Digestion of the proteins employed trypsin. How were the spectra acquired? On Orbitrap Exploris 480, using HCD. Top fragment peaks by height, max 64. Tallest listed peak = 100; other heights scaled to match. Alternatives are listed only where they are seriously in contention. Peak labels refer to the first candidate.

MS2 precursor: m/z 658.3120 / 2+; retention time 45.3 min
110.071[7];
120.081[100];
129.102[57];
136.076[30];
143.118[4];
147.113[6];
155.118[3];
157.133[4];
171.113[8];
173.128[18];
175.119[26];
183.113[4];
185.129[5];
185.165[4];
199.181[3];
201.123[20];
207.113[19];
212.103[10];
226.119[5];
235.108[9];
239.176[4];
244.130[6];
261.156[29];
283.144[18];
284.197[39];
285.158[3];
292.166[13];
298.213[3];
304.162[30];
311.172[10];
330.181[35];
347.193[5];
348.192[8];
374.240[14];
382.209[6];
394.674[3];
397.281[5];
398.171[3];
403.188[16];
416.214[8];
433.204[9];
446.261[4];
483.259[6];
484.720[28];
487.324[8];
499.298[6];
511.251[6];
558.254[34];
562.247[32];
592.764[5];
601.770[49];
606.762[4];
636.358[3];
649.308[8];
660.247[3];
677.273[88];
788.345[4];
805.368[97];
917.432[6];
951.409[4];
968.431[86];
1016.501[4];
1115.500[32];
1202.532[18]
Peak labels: 175.12 is y1 +R, 304.16 is y2 +E, 433.20 is y3 +E, 562.25 is y4 +E, 677.27 is y5 +D, 805.37 is y6 +K, 403.19 is y6++, 968.43 is y7 +Y, 484.72 is y7++, 1115.50 is y8 +F, 558.25 is y8++, 1202.53 is y9 +S, 601.77 is y9++, 201.12 is b2 +LS, 348.19 is b3 +F, 511.25 is b4 +Y, 660.25 is y5-NH3, 788.35 is y6-NH3, 394.67 is y6-NH3++, 951.41 is y7-NH3, 592.76 is y9-H2O++, 183.11 is b2-H2O, 330.18 is b3-H2O, 311.17 is b5-H2O++, 173.13 is a2, 483.26 is a4, 649.31 is p-H2O++, 207.11 is int. SF-CO, 235.11 is int. SF, 244.13 is int. KD, 292.17 is int. YK, 398.17 is int. SFY, 120.08 is immonium F, 136.08 is immonium Y
Interpretation: LSFYKDEEER
Assignment confidence: near certain, 99%
Modified residues: none | Elemental formula: C58H86N14O21 | Monoisotopic mass: 1314.6092 Da | Precursor error: +0.2 ppm | Explained intensity: 75% | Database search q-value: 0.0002 | Observed mass: 1314.609 Da